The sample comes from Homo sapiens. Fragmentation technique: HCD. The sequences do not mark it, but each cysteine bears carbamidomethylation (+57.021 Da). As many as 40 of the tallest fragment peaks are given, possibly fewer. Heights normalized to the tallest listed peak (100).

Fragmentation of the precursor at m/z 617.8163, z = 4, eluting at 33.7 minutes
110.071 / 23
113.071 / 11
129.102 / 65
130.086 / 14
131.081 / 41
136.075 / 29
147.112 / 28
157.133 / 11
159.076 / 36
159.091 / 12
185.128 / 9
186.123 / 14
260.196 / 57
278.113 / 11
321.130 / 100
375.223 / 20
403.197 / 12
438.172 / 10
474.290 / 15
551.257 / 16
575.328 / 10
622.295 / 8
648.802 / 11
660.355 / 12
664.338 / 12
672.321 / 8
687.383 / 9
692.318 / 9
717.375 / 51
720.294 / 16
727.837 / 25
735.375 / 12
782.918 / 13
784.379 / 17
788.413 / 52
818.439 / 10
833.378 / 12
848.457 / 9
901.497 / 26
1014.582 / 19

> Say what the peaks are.
* 147.112 = y1
* 260.196 = y2
* 375.223 = y3
* 474.290 = y4
* 660.355 = y6
* 717.375 = y7
* 788.413 = y8
* 901.497 = y9
* 1014.582 = y10
* 782.918 = y15(2+)
* 818.439 = y16(2+)
* 159.076 = b2
* 720.294 = b7
* 833.378 = b8
* 727.837 = b14(2+)
* 784.379 = b15(2+)
* 129.102 = y1-18
* 130.086 = y1-17
* 131.081 = a2
* 157.133 = internal LA-28
* 185.128 = internal LA
* 186.123 = internal GK
* 438.172 = internal DGHQ
* 110.071 = immonium H

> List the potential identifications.
ASDGKTCLALDGHQLLAGGEVDLK, secure, 99%

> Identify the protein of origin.
Pro-epidermal growth factor (EGF, P01133), residues 774 to 797.

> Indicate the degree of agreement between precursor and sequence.
Error in ppm: -0.6 (calculated m/z 617.8167).